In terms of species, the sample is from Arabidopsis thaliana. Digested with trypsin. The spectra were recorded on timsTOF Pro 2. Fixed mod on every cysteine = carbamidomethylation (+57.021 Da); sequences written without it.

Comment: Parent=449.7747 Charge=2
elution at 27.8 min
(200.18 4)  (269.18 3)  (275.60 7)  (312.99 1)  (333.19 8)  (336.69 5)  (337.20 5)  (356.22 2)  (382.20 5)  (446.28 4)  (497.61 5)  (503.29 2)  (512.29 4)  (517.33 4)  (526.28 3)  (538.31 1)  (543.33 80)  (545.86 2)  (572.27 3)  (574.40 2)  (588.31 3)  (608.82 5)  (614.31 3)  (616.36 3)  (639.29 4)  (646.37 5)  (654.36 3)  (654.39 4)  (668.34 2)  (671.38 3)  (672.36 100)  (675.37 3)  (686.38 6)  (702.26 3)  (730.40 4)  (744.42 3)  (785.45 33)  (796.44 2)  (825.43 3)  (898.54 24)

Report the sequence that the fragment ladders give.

With a charge of 2+, the precursor at m/z 449.7747 amounts to 897.535 Da as a neutral molecule.

The y series is read from the C-terminus and starts from water plus a proton (19.018):
y? 333.19: +314.17 = a mass that would fit K + W
y? 446.28: +113.09 = L/I
y? 543.33: +97.05 = P
y? 672.36: +129.03 = E
y? 785.45: +113.09 = L/I
Intact peptide (MH+) less the final y ion: 113.09 = L/I

Reading, N- to C-terminus: LLEPL[gap 314.17] (unresolved stretches are given as masses). Mass does not tell L from I, so L stands for either.

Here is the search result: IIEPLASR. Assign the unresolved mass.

ASR accounts for the 314.17 gap (calc. 314.170).
Total: 897.528 Da calculated, 897.535 Da from the precursor.

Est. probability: 0.99
Interpreted peaks:
333.19 y3
336.69 y6^2+
356.22 b3
446.28 y4
543.33 y5
654.36 y6-H2O
672.36 y6
785.45 y7
898.54 parent